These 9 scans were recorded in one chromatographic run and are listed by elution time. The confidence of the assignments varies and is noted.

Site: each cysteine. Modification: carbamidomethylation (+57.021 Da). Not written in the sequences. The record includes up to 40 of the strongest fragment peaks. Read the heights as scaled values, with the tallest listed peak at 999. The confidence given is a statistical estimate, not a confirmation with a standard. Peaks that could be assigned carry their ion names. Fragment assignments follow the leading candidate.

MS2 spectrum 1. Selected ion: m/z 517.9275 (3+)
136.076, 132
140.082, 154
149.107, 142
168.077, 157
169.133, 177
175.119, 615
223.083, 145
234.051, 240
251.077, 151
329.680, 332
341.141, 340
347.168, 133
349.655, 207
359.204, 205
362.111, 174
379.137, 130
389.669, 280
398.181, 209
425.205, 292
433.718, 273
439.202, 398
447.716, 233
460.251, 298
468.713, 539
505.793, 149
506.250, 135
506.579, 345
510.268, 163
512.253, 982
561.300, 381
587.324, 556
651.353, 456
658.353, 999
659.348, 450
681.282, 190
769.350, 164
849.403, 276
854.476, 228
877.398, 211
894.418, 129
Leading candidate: none found

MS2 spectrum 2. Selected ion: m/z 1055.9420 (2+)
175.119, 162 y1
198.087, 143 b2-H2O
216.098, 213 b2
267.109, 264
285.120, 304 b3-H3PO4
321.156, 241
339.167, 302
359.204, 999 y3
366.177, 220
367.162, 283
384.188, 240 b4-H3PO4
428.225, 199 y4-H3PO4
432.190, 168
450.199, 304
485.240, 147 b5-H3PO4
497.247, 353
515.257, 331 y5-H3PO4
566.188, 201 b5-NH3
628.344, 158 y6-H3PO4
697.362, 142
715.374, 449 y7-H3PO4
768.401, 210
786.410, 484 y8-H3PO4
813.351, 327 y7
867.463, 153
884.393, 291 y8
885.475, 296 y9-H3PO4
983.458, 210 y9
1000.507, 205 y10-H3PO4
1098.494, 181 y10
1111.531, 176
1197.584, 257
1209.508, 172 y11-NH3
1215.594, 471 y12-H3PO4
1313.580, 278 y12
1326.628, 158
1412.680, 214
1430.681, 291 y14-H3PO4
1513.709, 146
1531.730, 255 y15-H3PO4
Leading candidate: QSS[Phospho]VTSQSQDVASLSS[Phospho]PSR (0.80); alternatively QS[Phospho]SVTSQSQDVASLSS[Phospho]PSR (0.15)
Same sequence; the site is what is uncertain.
Species: Mus musculus

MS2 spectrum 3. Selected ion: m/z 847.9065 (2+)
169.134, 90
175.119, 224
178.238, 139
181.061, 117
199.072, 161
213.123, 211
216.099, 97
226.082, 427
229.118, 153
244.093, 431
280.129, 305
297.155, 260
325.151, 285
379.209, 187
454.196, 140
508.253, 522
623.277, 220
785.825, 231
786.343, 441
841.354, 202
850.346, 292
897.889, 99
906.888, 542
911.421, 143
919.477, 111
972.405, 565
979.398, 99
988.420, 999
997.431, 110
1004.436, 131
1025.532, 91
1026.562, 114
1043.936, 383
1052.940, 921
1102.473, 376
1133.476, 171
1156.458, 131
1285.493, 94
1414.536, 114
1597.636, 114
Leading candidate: unidentified

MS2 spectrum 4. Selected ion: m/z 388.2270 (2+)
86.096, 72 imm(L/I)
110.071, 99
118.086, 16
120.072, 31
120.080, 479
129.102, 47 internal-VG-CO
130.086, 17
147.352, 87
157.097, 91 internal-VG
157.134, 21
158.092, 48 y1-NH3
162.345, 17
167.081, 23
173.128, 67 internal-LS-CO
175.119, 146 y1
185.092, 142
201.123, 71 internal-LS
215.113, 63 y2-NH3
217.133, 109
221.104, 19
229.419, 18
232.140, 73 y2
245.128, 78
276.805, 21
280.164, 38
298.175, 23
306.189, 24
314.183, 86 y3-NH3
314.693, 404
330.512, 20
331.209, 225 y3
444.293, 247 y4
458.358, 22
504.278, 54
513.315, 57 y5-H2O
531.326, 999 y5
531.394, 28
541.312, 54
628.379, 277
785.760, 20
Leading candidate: MLSLVGR (0.90)
Chemical formula: C33H62N10O9S
Precursor mass error: -3.5 ppm
Species: Mus musculus
Order taken from the database: M1-L2

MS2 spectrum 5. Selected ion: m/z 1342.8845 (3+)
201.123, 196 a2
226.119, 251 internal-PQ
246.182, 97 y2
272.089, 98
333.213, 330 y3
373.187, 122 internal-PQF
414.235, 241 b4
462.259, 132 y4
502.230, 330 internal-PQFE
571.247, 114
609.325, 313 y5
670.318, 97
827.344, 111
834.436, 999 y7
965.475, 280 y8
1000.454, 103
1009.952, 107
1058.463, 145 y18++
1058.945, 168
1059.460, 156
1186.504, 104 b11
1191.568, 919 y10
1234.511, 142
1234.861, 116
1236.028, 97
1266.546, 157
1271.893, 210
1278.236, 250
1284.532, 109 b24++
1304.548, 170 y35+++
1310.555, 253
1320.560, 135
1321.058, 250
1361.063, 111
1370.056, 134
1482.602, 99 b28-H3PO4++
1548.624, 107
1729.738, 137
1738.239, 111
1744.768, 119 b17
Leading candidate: DLKGPSSQEDESGGLEDS[Phospho]PDRGACST[Phospho]PEMPQFESVK (0.50); alternatively DLKGPSSQEDESGGLEDS[Phospho]PDRGACS[Phospho]TPEMPQFESVK (0.20); alternatively anything else (0.30)
Same sequence; the site is what is uncertain.

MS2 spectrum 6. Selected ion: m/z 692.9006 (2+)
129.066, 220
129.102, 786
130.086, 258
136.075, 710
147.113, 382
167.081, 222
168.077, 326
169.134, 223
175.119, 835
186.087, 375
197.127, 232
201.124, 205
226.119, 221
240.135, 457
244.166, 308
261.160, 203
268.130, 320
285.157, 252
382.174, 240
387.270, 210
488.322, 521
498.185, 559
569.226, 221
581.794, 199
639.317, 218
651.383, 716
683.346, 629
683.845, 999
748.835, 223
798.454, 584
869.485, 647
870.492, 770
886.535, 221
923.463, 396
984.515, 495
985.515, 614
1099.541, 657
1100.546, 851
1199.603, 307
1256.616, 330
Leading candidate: unassigned

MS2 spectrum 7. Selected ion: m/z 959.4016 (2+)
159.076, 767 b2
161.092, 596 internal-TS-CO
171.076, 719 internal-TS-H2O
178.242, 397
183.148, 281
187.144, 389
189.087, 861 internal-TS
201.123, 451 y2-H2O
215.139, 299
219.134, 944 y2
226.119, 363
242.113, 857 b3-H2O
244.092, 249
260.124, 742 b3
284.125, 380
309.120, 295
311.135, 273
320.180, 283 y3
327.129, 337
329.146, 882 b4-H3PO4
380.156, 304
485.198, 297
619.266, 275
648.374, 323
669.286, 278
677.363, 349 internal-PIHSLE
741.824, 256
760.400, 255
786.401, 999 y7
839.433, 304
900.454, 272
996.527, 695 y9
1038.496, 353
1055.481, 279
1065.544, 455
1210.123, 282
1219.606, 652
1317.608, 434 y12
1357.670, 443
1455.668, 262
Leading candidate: SATS[Phospho]SSPGS[Phospho]PIHSLETSL (0.30); alternatively SATS[Phospho]SSPGS[Phospho]PLHSLETSL (0.30); alternatively SATSSS[Phospho]PGS[Phospho]PIHSLETSL (0.25); alternatively SATSS[Phospho]SPGS[Phospho]PIHSLETSL (0.05)

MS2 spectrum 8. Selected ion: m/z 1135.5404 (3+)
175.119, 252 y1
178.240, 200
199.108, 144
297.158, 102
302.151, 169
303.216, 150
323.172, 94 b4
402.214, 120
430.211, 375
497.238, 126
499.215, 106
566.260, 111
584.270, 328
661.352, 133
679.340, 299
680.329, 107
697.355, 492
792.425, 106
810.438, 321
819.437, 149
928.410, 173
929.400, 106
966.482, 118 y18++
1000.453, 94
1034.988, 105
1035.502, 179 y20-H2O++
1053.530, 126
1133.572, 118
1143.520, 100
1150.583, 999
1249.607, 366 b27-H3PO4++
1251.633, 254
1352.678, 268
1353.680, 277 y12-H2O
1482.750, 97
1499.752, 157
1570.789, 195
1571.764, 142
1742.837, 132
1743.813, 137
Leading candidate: AGPPAGGSS[Phospho]THLGFVGPASPAHHGRPDGTELAYR (0.15); alternatively AGPPAGGS[Phospho]STHLGFVGPASPAHHGRPDGTELAYR (0.15); alternatively AGPPAGGSSTHLGFVGPAS[Phospho]PAHHGRPDGTELAYR (0.15); alternatively AGPPAGGSST[Phospho]HLGFVGPASPAHHGRPDGTELAYR (0.10); alternatively anything else (0.45)
Same sequence; the site is what is uncertain.

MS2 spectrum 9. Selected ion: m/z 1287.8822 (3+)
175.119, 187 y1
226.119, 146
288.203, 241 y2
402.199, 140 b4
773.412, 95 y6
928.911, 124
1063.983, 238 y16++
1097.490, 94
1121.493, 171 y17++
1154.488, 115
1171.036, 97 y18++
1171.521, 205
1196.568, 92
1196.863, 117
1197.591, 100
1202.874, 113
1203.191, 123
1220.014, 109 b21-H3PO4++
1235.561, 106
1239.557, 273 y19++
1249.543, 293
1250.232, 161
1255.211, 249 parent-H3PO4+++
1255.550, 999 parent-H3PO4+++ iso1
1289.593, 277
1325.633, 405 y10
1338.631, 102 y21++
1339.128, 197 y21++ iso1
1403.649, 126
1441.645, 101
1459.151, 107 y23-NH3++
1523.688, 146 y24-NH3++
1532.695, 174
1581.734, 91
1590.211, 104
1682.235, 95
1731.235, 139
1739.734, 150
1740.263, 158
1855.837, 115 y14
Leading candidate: SAKDS[Phospho]DDEEEVVHVDRDHFMDEFFEQVEEIR (0.75); alternatively S[Phospho]AKDSDDEEEVVHVDRDHFMDEFFEQVEEIR (0.15)
Same sequence; the site is what is uncertain.
Species: Mus musculus

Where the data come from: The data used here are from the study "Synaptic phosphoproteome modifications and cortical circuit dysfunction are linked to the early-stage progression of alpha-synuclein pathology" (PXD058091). Sample source (organism): Mus musculus. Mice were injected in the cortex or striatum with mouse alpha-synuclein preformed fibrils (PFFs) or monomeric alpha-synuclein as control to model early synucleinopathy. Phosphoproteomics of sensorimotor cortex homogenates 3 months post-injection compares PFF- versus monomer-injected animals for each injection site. Experimental condition: strain: C57; material: sensorimotor cortex homogenate; treatment: monomeric alpha-synuclein (control); time: 3 months post-injection; extract: phosphopeptide enrichment (PolyMAC). The digest was prepared with trypsin. The instrument was Orbitrap Fusion Lumos, and the fragmentation method was HCD.